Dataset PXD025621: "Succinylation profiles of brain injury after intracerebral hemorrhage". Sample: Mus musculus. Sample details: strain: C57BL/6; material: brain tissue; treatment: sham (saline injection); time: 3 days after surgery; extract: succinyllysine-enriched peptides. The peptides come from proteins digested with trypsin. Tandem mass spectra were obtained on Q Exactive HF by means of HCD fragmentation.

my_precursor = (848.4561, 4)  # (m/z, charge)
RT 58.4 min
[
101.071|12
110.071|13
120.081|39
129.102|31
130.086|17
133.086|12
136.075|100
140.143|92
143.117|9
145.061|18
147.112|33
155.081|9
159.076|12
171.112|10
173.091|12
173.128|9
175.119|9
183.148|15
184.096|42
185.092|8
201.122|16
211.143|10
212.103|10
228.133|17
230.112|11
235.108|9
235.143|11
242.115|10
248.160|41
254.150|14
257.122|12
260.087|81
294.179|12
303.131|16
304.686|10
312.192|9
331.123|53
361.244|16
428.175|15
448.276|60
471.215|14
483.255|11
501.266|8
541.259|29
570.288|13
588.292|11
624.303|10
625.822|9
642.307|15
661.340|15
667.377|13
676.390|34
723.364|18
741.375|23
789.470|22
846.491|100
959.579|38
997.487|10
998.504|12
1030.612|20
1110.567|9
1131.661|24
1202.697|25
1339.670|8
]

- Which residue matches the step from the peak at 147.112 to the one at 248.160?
  A difference of 101.048 is observed; it matches threonine (T), residue mass 101.048.

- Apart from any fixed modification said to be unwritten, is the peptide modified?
  Yes, modified as follows: succinylation on K30.

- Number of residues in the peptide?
  34 residues long.

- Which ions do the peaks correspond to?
  101.07: imm(Q); 129.10: y(1)-H2O+; 130.09: y(1)-NH3+; 136.08: imm(Y); 143.12: internal LG-CO; 145.06: b(2)+; 147.11: y(1)+; 155.08: internal TA-H2O; 159.08: internal GT; 171.11: internal LG; 173.09: internal TA; 173.13: internal TV-CO; 183.15: internal PI-CO; 201.12: internal TV; 211.14: internal PI; 212.10: internal GTA-H2O; 228.13: internal VQ; 230.11: internal GTA; 235.11: internal AY; 248.16: y(2)+; 257.12: internal QQ; 260.09: b(3)+; 294.18: internal PIT-H2O; 303.13: a(4)+; 312.19: internal PIT; 331.12: b(4)+; 361.24: y(3)+; 428.18: b(5)+; 448.28: y(4)+; 541.26: b(6)+; 624.30: b(7)-H2O+; 642.31: b(7)+; 667.38: internal PITVQQ; 676.39: y(5)+; 723.36: b(8)-H2O+; 741.38: b(8)+; 789.47: y(6)+; 846.49: y(7)+; 959.58: y(8)+; 997.49: b(10)+; 1030.61: y(9)+; 1110.57: b(11)+; 1131.66: y(10)+; 1202.70: y(11)+; 1339.67: b(14)+

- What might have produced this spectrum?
  SGDAPITVQQLGTAYVSATTGAVATALGLK(succ)SLTK - 0.99

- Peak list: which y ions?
  y1, y2, y3, y4, y5, y6, y7, y8, y9, y10 and y11.

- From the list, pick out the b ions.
  b2, b3, b4, b5, b6, b7, b8, b10, b11 and b14.

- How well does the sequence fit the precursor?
  +0.7 ppm, based on a calculated m/z of 848.4555.